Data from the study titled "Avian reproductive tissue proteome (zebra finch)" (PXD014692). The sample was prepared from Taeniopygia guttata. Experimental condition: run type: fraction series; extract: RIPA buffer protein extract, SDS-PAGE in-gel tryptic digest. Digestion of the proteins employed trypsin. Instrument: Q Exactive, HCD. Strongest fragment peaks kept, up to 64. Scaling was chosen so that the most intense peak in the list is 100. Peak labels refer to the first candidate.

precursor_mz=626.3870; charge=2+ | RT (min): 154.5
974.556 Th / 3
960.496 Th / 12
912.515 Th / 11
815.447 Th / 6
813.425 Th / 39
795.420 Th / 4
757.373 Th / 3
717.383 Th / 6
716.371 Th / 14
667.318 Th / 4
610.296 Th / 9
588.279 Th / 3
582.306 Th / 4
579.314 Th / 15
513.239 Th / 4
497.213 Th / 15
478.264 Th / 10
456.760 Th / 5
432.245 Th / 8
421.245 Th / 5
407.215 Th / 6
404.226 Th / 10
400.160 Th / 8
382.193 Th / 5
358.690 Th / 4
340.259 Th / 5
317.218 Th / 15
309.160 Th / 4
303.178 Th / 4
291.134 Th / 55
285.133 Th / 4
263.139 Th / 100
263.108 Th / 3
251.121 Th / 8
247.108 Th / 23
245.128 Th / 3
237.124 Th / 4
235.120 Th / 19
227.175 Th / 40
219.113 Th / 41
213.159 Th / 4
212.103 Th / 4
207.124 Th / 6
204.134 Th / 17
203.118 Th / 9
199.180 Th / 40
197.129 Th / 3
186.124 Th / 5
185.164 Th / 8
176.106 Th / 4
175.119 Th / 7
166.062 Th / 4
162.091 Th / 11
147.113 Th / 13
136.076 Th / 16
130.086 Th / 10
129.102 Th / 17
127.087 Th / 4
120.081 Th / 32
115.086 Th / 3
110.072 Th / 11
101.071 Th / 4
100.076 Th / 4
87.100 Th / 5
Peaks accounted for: 147.113: y1; 912.515: y8; 456.760: y8 2+; 227.175: b2; 340.259: b3; 129.102: y1-H2O; 130.086: y1-NH3; 199.180: a2; 101.071: imm Q
Possible sequences:
- LILPNVDVQLK (fairly high)
Modified residues: none | Chemical formula: C58H102N14O16 | Theoretical neutral mass: 1250.7598 Da | Backbone bonds with an ion: 3 of 10 | Source protein: Isocitrate dehydrogenase [NADP] (IDH2, A0A674HHA6) | Residues: 31-41 | Measured neutral mass: 1250.759 Da | Stretches of unproven order: P4-L10